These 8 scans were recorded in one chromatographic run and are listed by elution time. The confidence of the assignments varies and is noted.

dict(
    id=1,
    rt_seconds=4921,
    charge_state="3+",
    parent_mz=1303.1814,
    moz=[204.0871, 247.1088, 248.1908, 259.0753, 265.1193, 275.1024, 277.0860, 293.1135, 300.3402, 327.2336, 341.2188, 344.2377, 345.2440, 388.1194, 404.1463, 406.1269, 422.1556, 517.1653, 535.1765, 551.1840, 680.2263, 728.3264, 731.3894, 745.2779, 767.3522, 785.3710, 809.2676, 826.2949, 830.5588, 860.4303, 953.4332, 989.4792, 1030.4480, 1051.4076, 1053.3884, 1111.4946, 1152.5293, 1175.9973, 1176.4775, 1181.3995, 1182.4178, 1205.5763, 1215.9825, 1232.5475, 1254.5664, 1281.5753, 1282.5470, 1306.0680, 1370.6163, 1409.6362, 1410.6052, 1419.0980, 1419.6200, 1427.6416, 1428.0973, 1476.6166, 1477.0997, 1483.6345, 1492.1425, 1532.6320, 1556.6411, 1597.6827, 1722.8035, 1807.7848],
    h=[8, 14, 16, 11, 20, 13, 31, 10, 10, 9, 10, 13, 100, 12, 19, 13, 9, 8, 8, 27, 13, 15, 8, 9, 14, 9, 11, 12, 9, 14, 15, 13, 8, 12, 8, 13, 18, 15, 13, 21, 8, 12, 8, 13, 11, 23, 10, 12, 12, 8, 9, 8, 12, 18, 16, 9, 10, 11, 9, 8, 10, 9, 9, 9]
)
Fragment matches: 248.19 (y2), 259.08 (int. EM(ox)-H2O), 265.12 (a2), 275.10 (b2-H2O), 277.09 (int. EM(ox)), 293.11 (b2), 327.23 (y3-H2O), 345.24 (y3), 388.12 (int. EM(ox)E-H2O), 404.15 (b3-H2O), 406.13 (int. EM(ox)E), 422.16 (b3), 551.18 (b4-H2O), 680.23 (b5-H2O), 731.39 (y6), 809.27 (b6-H2O), 860.43 (y7), 989.48 (y8), 1152.53 (y9), 1176.00 (y19-H3PO4(2+)), 1181.40 (b9-H2O), 1215.98 (y19-H2O(2+)), 1232.55 (y20-H3PO4(2+)), 1281.58 (y10), 1306.07 (y21-H3PO4(2+)), 1409.64 (y11), 1476.62 (y23(2+)), 1492.14 (y24-H3PO4(2+)), 1807.78 (y15-H3PO4)
Proposed peptide: EYEM(ox)EEENEFLEYNHAES(ph)EQEYEEEQEPPK(+4)
Estimated probability: 99%

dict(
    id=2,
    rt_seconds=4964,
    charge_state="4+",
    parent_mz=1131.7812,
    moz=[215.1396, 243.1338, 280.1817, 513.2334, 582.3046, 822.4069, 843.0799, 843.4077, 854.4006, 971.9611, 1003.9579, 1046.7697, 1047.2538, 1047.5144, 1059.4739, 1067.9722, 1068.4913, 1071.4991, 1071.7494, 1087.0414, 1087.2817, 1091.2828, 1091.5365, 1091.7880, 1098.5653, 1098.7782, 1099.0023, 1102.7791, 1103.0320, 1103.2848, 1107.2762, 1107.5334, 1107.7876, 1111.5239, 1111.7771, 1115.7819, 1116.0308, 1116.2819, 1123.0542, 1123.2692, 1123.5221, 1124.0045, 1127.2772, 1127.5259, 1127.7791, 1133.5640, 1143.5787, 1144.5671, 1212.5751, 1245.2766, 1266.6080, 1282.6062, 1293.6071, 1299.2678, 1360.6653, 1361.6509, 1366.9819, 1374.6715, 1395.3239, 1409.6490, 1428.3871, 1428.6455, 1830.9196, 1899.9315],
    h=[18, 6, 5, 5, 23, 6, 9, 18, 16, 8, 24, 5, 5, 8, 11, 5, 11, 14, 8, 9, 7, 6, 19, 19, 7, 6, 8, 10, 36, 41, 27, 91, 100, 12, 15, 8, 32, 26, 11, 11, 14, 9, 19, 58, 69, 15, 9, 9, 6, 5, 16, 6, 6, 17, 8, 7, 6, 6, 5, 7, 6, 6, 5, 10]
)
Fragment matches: 215.14 (a2), 243.13 (b2), 280.18 (y2), 513.23 (b5-H2O), 582.30 (y5), 822.41 (y15-CH4SO(2+)), 843.08 (y22(3+)), 843.41 (y22(3+) iso1), 854.40 (y15(2+)), 971.96 (y18-CH4SO(2+)), 1003.96 (y18(2+)), 1059.47 (y19-NH3(2+)), 1107.28 (parent-H3PO4(4+)), 1107.53 (parent-H3PO4(4+) iso1), 1107.79 (parent-H3PO4(4+) iso2), 1115.78 (parent-CH4SO(4+)), 1116.03 (parent-CH4SO(4+) iso1), 1116.28 (parent-CH4SO(4+) iso2), 1127.28 (parent-H2O(4+)), 1127.53 (parent-NH3(4+)), 1127.78 (parent-NH3(4+) iso1), 1143.58 (b10), 1212.58 (y11), 1428.65 (b26-H2O(2+)), 1830.92 (b17), 1899.93 (b18-H3PO4)
Proposed peptide: ELSNSVSTYR(+6)PFGLGSES(ph)PYK(+4)QPSDGM(ox)ER(+6)PSSLMDSSQEK(+4)
Estimated probability: 40%
Also possible: ELSNSVSTYR(+6)PFGLGSESPY(ph)K(+4)QPSDGM(ox)ER(+6)PSSLMDSSQEK(+4) [15%]; ELSNSVSTYR(+6)PFGLGS(ph)ESPYK(+4)QPSDGM(ox)ER(+6)PSSLMDSSQEK(+4) [10%]; ELSNSVSTYR(+6)PFGLGSES(ph)PYK(+4)QPSDGMER(+6)PSSLM(ox)DSSQEK(+4) [5%]; none of these [30%]
The peaks do not settle the modification site.

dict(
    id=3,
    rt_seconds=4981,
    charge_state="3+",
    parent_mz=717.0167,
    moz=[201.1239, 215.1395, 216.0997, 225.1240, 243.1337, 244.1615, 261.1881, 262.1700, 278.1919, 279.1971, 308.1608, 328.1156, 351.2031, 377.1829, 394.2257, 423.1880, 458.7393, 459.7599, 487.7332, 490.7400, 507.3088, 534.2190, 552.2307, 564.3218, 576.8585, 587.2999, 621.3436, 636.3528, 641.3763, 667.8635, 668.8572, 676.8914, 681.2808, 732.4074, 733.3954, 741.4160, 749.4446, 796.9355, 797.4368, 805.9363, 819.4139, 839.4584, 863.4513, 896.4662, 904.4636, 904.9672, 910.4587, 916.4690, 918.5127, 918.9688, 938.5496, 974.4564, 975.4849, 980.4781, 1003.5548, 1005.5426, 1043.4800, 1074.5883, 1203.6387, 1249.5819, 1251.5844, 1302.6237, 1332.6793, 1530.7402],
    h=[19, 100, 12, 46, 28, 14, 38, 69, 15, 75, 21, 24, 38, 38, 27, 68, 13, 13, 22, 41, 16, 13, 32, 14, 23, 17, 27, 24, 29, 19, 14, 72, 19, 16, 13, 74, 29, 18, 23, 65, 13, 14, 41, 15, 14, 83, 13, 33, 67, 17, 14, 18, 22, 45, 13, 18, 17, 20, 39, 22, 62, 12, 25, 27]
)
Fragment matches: 215.14 (a2), 225.12 (b2-H2O), 243.13 (b2), 261.19 (y2-H2O), 262.17 (y2-NH3), 279.20 (y2), 394.23 (y3), 507.31 (y4), 576.86 (y9(2+)), 636.35 (y5), 641.38 (y10(2+)), 676.89 (y11(2+)), 732.41 (y6-NH3), 741.42 (y12(2+)), 796.94 (y13-H2O(2+)), 797.44 (y13-H2O(2+) iso1), 805.94 (y13(2+)), 863.45 (y14(2+)), 904.97 (y15-H3PO4(2+)), 1302.62 (b11-H3PO4)
Proposed peptide: ELT(ph)DEEAER(+6)LQLEIDQK(+4)
Estimated probability: 99%

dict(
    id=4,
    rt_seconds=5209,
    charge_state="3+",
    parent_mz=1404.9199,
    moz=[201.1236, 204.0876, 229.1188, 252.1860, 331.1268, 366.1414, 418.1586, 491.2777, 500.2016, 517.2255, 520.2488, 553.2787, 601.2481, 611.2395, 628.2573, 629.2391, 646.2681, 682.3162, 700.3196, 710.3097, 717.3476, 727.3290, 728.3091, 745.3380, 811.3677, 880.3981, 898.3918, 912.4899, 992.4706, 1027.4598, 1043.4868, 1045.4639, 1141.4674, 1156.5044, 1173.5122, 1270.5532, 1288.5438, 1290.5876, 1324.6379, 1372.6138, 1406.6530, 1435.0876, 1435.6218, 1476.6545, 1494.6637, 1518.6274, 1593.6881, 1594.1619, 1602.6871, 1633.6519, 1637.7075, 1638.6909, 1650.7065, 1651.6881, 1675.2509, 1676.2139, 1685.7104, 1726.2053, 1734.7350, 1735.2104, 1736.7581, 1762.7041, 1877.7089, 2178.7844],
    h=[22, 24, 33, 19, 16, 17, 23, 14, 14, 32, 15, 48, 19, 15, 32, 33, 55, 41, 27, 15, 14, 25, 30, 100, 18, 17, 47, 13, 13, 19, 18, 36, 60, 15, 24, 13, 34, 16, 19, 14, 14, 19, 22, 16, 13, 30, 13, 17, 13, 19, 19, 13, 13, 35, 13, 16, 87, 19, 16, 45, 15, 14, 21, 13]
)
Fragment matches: 201.12 (a2), 229.12 (b2), 252.19 (y2), 331.13 (int. SEN), 418.16 (int. SSEN), 553.28 (y5), 628.26 (b6-H2O), 629.24 (b6-NH3), 646.27 (b6), 682.32 (y6), 717.35 (a7), 727.33 (b7-H2O), 728.31 (b7-NH3), 745.34 (b7), 811.37 (y7), 880.40 (y8-H2O), 898.39 (y8), 1027.46 (y9-H2O), 1045.46 (y9), 1156.50 (y10-NH3), 1173.51 (y10), 1270.55 (y11-H2O), 1288.54 (y11), 1435.09 (y26(2+)), 1518.63 (y13), 1593.69 (y29-H2O(2+)), 1594.16 (y29-NH3(2+)), 1602.69 (y29(2+)), 1633.65 (y14), 1637.71 (b15), 1685.71 (y31-H3PO4(2+)), 1726.21 (y31-NH3(2+)), 1734.74 (y31(2+)), 1736.76 (b16), 1762.70 (y15), 1877.71 (y16), 2178.78 (y19)
Proposed peptide: VESSENVPS(ph)PTHPPVVINAADDDEDDDDQFSEEGDETK(+4)
Estimated probability: 85%
Also possible: VESSENVPSPT(ph)HPPVVINAADDDEDDDDQFSEEGDETK(+4) [15%]
The peaks do not settle the modification site.

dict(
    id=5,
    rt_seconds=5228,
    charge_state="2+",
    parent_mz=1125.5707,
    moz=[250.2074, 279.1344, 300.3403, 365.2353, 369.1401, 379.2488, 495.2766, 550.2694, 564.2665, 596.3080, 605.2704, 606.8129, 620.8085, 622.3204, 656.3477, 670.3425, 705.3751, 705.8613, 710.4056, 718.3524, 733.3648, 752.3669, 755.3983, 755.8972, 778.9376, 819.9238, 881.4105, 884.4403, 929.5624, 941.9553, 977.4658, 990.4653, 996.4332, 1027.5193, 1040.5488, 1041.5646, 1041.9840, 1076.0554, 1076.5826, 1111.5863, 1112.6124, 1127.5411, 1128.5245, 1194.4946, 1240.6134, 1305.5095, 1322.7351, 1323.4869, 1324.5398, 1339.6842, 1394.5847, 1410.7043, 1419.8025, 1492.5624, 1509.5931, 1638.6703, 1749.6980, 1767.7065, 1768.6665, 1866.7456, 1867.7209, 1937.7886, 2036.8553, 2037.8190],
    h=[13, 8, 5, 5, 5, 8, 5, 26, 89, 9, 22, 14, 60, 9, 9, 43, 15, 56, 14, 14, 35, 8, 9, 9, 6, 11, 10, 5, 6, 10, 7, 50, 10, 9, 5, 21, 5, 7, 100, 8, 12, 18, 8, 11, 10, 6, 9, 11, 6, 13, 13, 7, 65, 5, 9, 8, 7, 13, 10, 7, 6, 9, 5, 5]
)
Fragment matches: 596.31 (b6-H3PO4), 710.41 (y13(2+)), 733.36 (b7-H3PO4), 778.94 (y14(2+)), 1040.55 (b10-H3PO4), 1041.56 (y9), 1076.58 (parent-H3PO4(2+)), 1111.59 (b11-H3PO4), 1112.61 (y10), 1322.74 (y12), 1419.80 (y13)
Proposed peptide: AS(ph)LENVHPPIAPPPTEIPER(+6)
Estimated probability: 80%
Also possible: none of these [20%]

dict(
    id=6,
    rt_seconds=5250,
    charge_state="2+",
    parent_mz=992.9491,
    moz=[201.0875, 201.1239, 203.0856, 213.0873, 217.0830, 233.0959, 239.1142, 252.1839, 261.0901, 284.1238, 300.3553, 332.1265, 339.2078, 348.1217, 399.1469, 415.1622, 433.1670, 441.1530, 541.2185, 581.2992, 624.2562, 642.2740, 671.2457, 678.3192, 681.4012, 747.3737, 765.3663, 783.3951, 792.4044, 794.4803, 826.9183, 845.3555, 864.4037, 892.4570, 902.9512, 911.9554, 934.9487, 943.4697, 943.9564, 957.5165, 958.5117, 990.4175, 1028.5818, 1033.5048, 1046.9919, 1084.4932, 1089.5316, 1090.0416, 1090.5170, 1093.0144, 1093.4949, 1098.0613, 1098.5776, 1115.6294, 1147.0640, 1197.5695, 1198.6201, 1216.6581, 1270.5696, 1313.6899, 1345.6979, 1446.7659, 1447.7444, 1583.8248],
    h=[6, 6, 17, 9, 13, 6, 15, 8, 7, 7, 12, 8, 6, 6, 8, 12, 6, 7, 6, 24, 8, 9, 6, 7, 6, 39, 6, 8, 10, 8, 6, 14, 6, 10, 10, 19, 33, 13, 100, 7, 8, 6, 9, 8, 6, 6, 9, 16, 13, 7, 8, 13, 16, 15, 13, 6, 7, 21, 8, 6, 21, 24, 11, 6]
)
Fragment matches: 339.21 (y3), 441.15 (b4-H3PO4), 671.25 (b6-H3PO4), 681.40 (y6), 783.40 (y14-H2O(2+)), 792.40 (y14(2+)), 794.48 (y7), 826.92 (y15-H3PO4(2+)), 943.96 (parent-H3PO4(2+)), 1028.58 (y9), 1098.58 (y10-NH3), 1115.63 (y10), 1216.66 (y11), 1345.70 (y12), 1446.77 (y13), 1583.82 (y14)
Proposed peptide: M(ox)SS(ph)HTETSSFLQTLTGR(+6)
Estimated probability: 80%
Also possible: M(ox)S(ph)SHTETSSFLQTLTGR(+6) [20%]
The peaks do not settle the modification site.

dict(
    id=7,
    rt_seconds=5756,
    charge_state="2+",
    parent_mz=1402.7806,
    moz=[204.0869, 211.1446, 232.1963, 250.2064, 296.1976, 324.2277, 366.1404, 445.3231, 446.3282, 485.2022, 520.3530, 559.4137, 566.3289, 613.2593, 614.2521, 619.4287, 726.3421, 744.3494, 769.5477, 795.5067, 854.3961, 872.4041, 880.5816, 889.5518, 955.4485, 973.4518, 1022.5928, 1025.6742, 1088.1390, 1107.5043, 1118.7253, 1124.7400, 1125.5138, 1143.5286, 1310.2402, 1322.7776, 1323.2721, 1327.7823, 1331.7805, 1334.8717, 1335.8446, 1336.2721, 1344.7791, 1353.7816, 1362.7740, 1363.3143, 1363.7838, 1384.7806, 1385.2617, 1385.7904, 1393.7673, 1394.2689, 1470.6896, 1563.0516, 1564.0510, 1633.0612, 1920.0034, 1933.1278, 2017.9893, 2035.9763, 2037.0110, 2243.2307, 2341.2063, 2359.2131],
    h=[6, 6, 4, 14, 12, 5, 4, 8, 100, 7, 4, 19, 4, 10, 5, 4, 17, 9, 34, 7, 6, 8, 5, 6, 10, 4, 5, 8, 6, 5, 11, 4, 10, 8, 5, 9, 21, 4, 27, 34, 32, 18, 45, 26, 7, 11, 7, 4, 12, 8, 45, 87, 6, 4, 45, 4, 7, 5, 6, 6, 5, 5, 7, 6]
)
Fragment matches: 211.14 (int. PL), 232.20 (y2-H2O), 250.21 (y2), 296.20 (int. PVV), 324.23 (int. PIL), 446.33 (y4), 485.20 (b5-H2O), 520.35 (int. PILPV), 559.41 (y5), 566.33 (int. PLVQQ), 613.26 (b6-H2O), 614.25 (b6-NH3), 726.34 (b7-H2O), 744.35 (b7), 769.55 (y7), 854.40 (b8-H2O), 872.40 (b8), 880.58 (y8-NH3), 955.45 (b9-H2O), 973.45 (b9), 1022.59 (y18-NH3(2+)), 1025.67 (y9), 1124.74 (y10), 1143.53 (b11-H3PO4), 1334.87 (y12), 1353.78 (parent-H3PO4(2+)), 1393.77 (parent-H2O(2+)), 1394.27 (parent-NH3(2+)), 1470.69 (b13), 1564.05 (y14), 1633.06 (y15-H3PO4), 1933.13 (y17), 2017.99 (b18-H2O), 2035.98 (b18), 2341.21 (b21-H2O), 2359.21 (b21)
Proposed peptide: EGSTQQLQTTS(ph)PK(+4)PLVQQPILPVVK(+4)
Estimated probability: 95%

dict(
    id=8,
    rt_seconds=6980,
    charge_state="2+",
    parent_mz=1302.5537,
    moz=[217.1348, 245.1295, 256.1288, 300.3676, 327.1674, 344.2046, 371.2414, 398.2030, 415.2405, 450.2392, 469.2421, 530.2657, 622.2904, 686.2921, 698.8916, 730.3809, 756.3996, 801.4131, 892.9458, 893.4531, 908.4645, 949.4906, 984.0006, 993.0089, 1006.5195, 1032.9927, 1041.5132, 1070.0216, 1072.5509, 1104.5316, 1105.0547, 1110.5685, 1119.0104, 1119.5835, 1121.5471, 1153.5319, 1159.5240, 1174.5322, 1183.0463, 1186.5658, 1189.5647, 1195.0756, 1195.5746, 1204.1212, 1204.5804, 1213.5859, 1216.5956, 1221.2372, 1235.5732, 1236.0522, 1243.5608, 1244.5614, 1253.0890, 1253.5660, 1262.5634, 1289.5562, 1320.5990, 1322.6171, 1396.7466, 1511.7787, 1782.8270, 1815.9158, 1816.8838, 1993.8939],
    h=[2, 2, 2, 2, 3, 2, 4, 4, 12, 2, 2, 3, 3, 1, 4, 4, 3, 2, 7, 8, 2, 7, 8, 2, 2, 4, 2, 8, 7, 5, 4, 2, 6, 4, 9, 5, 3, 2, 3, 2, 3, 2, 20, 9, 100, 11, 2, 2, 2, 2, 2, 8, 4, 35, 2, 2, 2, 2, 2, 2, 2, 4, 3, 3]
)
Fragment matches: 344.20 (y2), 415.24 (y3), 530.27 (y4), 698.89 (y11(2+)), 730.38 (y6), 756.40 (y12(2+)), 892.95 (y15(2+)), 893.45 (y7), 949.49 (y16(2+)), 984.00 (y17-H3PO4(2+)), 1006.52 (y8), 1032.99 (y17(2+)), 1041.51 (y18-H3PO4(2+)), 1070.02 (y19-H3PO4(2+)), 1119.01 (y19(2+)), 1153.53 (y20-H3PO4(2+)), 1253.57 (parent-H3PO4(2+)), 1396.75 (y11), 1511.78 (y12)
Proposed peptide: AES(ph)GDS(ph)LGSEDR(+6)DLLYSIDAYR(+6)
Estimated probability: 98%

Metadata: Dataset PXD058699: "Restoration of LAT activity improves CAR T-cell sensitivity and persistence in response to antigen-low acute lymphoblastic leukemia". Organism: Homo sapiens. The study asks why CD22BBz CAR T-cells respond poorly to antigen-low leukemia, using SILAC phosphoproteomics. CD22BBz CAR Jurkat cells were co-incubated for 15 minutes with NALM6 cells expressing wild-type or low CD22. Heavy and light CAR-Jurkat cells were mixed per replicate, with label-flip in two of four replicates. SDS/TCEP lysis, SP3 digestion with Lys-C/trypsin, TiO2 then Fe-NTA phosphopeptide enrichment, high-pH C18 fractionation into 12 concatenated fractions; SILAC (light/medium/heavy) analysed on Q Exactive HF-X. Sample conditions: strain: Jurkat (CD22BBz CAR clone) co-incubated with NALM6; material: cells; time: 15 min co-incubation; extract: phosphopeptides (TiO2 and Fe-NTA enrichment); fraction: high pH fraction 11. The proteins underwent trypsin digestion. Acquisition: HCD on Q Exactive HF-X.